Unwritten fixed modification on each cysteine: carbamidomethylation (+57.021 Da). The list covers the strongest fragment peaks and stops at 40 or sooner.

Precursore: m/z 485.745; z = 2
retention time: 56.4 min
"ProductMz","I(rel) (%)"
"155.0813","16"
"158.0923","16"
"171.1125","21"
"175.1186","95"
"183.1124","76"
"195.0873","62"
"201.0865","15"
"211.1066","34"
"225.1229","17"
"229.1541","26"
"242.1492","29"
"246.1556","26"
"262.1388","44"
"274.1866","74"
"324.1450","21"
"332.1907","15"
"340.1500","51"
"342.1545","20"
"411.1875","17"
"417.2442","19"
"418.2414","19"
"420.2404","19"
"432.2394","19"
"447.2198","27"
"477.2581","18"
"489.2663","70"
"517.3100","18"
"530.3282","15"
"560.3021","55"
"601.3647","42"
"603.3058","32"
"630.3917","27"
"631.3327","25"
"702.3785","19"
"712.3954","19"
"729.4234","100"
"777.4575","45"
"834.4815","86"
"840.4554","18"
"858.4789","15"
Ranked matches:
  [-17.0265]-QVEAAGGIDK, probability 99%
Share of listed intensity explained: 28%; Protein's organism: Ruegeria pomeroyi; Observed mass: 969.475 Da; Order not fixed by the main ion series: Q1-V2, G7-I8, D9-K10
Peak identities: 183.11 -> a2; 489.27 -> y5; 560.30 -> y6; 340.15 -> b3; 262.14 -> y2; 211.11 -> b2; 631.33 -> y7; 432.24 -> y4; 411.19 -> b4
Probably mixed in: HGFLVTAAR (2+), giving 175.12 -> y1; 195.09 -> b2; 246.16 -> y2; 342.15 -> b3; 418.24 -> y4; 517.31 -> y5; 630.39 -> y6; 777.46 -> y7; 834.48 -> y8

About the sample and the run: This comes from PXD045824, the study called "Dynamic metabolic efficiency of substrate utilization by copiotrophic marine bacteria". Species in the dataset: Alteromonas macleodii and Ruegeria pomeroyi DSS-3. Sample conditions: strain: DSS-3; material: cells; medium: acetate. Protease for the digest: trypsin. Acquired on Orbitrap Fusion.